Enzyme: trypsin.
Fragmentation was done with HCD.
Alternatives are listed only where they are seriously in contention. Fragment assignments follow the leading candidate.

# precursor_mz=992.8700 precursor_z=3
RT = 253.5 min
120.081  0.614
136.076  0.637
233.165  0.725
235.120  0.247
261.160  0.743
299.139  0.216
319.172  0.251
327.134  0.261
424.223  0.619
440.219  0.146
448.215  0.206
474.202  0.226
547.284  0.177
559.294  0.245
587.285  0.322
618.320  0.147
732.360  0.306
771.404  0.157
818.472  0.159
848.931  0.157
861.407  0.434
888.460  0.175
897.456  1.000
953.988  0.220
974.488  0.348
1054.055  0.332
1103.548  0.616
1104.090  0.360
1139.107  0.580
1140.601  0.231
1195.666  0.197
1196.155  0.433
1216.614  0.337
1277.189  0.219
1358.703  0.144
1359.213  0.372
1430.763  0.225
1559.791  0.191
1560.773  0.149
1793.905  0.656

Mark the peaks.
mz,ion
120.081,F immonium
136.076,Y immonium
233.165,a2
235.120,PH internal
261.160,b2
299.139,YY-CO internal
319.172,y3
327.134,YY internal
424.223,b3
440.219,YYI internal
448.215,y4
474.202,FYY internal
547.284,y5
559.294,a4
587.285,b4
618.320,y6
732.360,y7
771.404,b6
848.931,y15++
861.407,y8
897.456,y16++
953.988,y17++
974.488,y9
1054.055,y19++
1139.107,y21++
1216.614,y11
1277.189,y23++
1358.703,y24++
1359.213,y24++ isotope
1559.791,y14
1793.905,y16

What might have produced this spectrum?
LFYYIAVSLLPHETLLEIENAVESGR
Reliability: probable, 90%
Could also be: nothing close

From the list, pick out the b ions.
b2, b3, b4 and b6.

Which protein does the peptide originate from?
[Pyruvate dehydrogenase [acetyl-transferring]]-phosphatase 1, mitochondrial (PDP1, Q9P0J1), residues 159 to 184.

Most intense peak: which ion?
That's y16++ at m/z 897.456, in other words the last 16 residues (PHETLLEIENAVESGR), charge 2+.

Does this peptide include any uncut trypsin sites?
None present.